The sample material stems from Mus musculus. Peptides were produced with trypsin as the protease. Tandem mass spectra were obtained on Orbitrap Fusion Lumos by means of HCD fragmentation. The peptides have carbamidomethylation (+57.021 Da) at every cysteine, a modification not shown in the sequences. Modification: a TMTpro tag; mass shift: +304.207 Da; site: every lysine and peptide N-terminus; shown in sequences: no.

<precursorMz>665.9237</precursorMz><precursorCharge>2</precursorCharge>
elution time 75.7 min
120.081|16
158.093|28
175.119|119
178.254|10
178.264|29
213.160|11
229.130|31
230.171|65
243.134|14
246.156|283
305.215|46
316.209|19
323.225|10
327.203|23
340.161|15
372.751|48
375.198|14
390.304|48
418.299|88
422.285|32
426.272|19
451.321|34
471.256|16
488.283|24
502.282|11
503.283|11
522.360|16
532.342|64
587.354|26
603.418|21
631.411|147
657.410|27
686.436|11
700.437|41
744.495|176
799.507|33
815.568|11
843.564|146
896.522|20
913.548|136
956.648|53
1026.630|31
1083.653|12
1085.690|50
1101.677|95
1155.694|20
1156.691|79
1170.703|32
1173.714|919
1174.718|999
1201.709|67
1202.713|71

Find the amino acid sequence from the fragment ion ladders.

At charge 2+, a precursor m/z of 665.9237 gives a neutral mass of 1329.833 Da.

y series read C-terminus first; origin at water plus a proton (19.018):
y1 175.119: +156.101 = R
y2 246.156: +71.037 = A
y3 375.198: +129.042 = E
y4 488.283: +113.085 = L/I
y5 587.354: +99.071 = V
y6 700.437: +113.083 = L/I
y7 799.507: +99.070 = V
y8 913.548: +114.041 = N
Intact peptide (MH+) less the final y ion: 417.29 = L/I with the terminal +304.21

The b ions, taken from the N-terminus, build up from a proton (1.007):
b1 418.299: +417.292 = L/I with the terminal +304.21
b2 532.342: +114.043 = N
b3 631.411: +99.069 = V
b4 744.495: +113.084 = L/I
b5 843.564: +99.069 = V
b6 956.648: +113.084 = L/I
b7 1085.690: +129.042 = E
MH+ less water exceeds the last b ion by 227.14, corresponding to possibly A + R, or L/I + N, or Q + V

INVLVLEAR, calculated mass 1329.830 Da, is the peptide that was matched. Caveat: nothing in these steps tells L from I.

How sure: 99%
Interpreted peaks: y1-17 (158.093), y1 (175.119), y2-17 (229.130), y2 (246.156), intact tag (305.215), internal NVL (327.203), y3 (375.198), a1 (390.304), b1 (418.299), internal NVLV (426.272), y4-17 (471.256), y4 (488.283), b2 (532.342), y5 (587.354), a3 (603.418), b3 (631.411), precursor-17^2 (657.410), y6 (700.437), b4 (744.495), y7 (799.507), a5 (815.568), b5 (843.564), y8-17 (896.522), y8 (913.548), b6 (956.648), b7 (1085.690)